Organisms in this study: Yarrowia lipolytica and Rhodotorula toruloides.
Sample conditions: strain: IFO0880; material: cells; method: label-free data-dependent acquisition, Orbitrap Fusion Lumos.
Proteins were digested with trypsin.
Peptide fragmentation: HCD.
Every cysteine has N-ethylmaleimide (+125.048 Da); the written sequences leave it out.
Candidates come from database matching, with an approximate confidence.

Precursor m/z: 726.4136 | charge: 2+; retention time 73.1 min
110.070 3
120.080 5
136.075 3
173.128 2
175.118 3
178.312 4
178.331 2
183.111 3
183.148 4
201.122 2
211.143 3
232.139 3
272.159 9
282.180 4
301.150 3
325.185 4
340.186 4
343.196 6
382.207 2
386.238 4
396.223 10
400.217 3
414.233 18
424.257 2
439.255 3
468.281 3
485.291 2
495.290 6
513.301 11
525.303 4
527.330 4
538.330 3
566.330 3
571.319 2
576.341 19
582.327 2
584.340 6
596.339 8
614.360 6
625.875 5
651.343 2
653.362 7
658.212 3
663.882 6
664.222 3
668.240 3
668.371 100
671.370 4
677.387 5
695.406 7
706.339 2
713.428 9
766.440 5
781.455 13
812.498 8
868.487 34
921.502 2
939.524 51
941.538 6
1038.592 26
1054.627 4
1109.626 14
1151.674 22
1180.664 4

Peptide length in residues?
15 residues.

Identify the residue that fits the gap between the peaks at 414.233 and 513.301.
The separation is 99.068, consistent with valine (V) at residue mass 99.068.

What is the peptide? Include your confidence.
SALAAVASLPPLEGR
P(correct): 0.98
Next best: -

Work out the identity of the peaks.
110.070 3 ?
120.080 5 ?
136.075 3 ?
173.128 2 int(SL-28)
175.118 3 y1
178.312 4 ?
178.331 2 ?
183.111 3 int(SL-18)
183.148 4 int(LP-28)
201.122 2 int(SL)
211.143 3 int(LP)
232.139 3 y2
272.159 9 b3
282.180 4 ?
301.150 3 ?
325.185 4 b4-18
340.186 4 int(PLE)
343.196 6 b4
382.207 2 ?
386.238 4 a5
396.223 10 b5-18
400.217 3 ?
414.233 18 b5
424.257 2 ?
439.255 3 ?
468.281 3 ?
485.291 2 ?
495.290 6 b6-18
513.301 11 b6
525.303 4 ?
527.330 4 ?
538.330 3 ?
566.330 3 b7-18
571.319 2 y5
576.341 19 ?
582.327 2 y12-17^2+
584.340 6 b7
596.339 8 ?
614.360 6 ?
625.875 5 ?
651.343 2 y6-17
653.362 7 b8-18
658.212 3 ?
663.882 6 ?
664.222 3 ?
668.240 3 ?
668.371 100 y6
671.370 4 b8
677.387 5 ?
695.406 7 ?
706.339 2 ?
713.428 9 ?
766.440 5 b9-18
781.455 13 y7
812.498 8 ?
868.487 34 y8
921.502 2 ?
939.524 51 y9
941.538 6 ?
1038.592 26 y10
1054.627 4 ?
1109.626 14 y11
1151.674 22 ?
1180.664 4 y12

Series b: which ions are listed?
b3, b4, b5, b6, b7 and b8.

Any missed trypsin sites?
It has none.

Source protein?
Pentafunctional AROM polypeptide (RHTO0S_08e04588g, A0A061B2K6, Rhodotorula toruloides), residues 742 to 756; it is shared, with other genes numbering 2.

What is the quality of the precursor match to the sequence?
The error is -1.2 ppm relative to the theoretical m/z of 726.4145.